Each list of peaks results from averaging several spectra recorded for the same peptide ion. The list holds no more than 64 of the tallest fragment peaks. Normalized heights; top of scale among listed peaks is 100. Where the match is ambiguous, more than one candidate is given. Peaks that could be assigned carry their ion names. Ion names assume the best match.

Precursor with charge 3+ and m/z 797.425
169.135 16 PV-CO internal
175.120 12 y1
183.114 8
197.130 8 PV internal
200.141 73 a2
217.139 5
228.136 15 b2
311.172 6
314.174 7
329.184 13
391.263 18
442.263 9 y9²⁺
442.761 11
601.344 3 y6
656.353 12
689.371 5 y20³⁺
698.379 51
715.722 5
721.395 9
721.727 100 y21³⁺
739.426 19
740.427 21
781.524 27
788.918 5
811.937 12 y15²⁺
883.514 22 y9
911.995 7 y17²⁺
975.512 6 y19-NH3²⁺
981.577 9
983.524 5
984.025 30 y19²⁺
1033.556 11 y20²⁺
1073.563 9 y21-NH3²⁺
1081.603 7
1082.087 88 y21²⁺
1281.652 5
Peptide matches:
* NIPVGSTVHN[+0.9840]VEMKPGKGGQLAR	90%
Theoretical neutral mass: 2389.2536 Da
Share of listed intensity explained: 64%
Bond coverage: 8 of 22
Organism: Escherichia coli
Stretches of unproven order: N1-I2, G5-S6, T7-V8, H9-K14, P15-K17, G18-A22

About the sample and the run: The sample analysed here came from Escherichia coli. The experiment used HCD for fragmentation.